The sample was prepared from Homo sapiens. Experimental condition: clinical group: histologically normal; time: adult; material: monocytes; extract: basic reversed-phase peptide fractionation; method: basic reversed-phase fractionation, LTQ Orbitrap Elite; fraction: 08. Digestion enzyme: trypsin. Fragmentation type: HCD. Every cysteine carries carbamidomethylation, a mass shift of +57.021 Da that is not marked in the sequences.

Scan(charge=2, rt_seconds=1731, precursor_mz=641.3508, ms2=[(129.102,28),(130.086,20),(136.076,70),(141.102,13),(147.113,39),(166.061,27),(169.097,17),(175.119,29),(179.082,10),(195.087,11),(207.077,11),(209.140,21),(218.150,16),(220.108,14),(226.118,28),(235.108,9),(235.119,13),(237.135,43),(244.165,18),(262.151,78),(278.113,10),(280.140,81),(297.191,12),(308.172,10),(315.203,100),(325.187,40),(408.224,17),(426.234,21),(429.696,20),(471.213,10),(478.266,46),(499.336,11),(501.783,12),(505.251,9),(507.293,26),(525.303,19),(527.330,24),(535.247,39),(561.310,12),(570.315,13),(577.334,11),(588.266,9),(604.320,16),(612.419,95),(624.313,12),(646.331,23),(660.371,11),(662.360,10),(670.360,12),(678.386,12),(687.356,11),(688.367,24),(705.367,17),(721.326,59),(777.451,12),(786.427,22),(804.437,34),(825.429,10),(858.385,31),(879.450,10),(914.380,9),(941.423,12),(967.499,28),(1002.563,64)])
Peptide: (carb)-VHPQVTVYPAK, confident
Mods: carbamylation on the N-terminus
Calculated mass: 1280.6877 Da
Bonds covered: 9 of 10
Species: Homo sapiens
Stretches of unproven order: P3-Q4
Peak assignments:
ion	m/z
y3	315.203
b2	280.140
immonium Y	136.076
y9	1002.563
y4	478.266
int PQV	325.187
y1	147.113
b7	804.437
b8	967.499
y1-H2O	129.102
int PQ	226.118
int PQVTVY	688.367
b7-H2O	786.427
int PQVT	426.234
y1-NH3	130.086
int PQVTV	525.303
b6	705.367
int PA	169.097
y2	218.150
b5	604.320
y10²⁺	570.315
int PA-CO	141.102
int HP	235.119
y7	777.451
y6	678.386
y10-H2O²⁺	561.310
y3-H2O	297.191
y9²⁺	501.783
b6-H2O	687.356
y5	577.334
y6-H2O	660.371
b4	505.251